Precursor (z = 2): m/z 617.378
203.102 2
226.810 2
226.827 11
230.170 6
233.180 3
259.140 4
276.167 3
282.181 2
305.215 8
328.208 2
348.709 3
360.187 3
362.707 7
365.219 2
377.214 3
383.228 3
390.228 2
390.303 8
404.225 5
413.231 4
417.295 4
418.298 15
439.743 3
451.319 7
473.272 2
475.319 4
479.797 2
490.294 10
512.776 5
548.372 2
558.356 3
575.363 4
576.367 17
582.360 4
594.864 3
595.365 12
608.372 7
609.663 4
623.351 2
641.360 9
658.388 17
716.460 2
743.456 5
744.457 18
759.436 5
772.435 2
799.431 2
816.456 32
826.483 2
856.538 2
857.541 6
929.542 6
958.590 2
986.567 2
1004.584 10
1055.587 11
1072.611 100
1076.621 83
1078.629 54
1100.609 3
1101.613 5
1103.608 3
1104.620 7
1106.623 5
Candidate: [TMTpro]-IGTPALTTR
How sure: 0.99
PTMs: a TMTpro tag on the N-terminus; Formula: C48[13C]7H97N13[15N]2O16; Calculated mass: 1232.7413 Da; Share of listed intensity explained: 32%; Backbone bonds with an ion: 6 of 8; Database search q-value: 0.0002; Organism: Bdellovibrio bacteriovorus; Order not fixed by the main ion series: P4-A5, T8-R9
Marked peaks: 259.140 = y2-NH3, 276.167 = y2, 282.181 = internal PAL, 305.215 = intact tag, 360.187 = y3-NH3, 377.214 = y3, 383.228 = internal TPAL, 390.303 = a1, 418.298 = b1, 473.272 = y4-NH3, 475.319 = b2, 490.294 = y4, 548.372 = a3, 558.356 = b3-H2O, 576.367 = b3, 608.372 = precursor-H2O^2+, 641.360 = y6-NH3, 658.388 = y6, 716.460 = a5, 744.457 = b5, 759.436 = y7, 799.431 = y8-NH3, 816.456 = y8, 857.541 = b6, 958.590 = b7

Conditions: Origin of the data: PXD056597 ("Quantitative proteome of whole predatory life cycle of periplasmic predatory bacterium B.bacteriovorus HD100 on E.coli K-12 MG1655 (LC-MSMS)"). The biological material was derived from Bdellovibrio bacteriovorus HD100. Sample details: strain: HD100 and K-12 MG1655; material: cell pellet; genotype: wild type; medium: Ca/HEPES buffer. Enzyme: trypsin. Mass spectrometer: Orbitrap Fusion Lumos.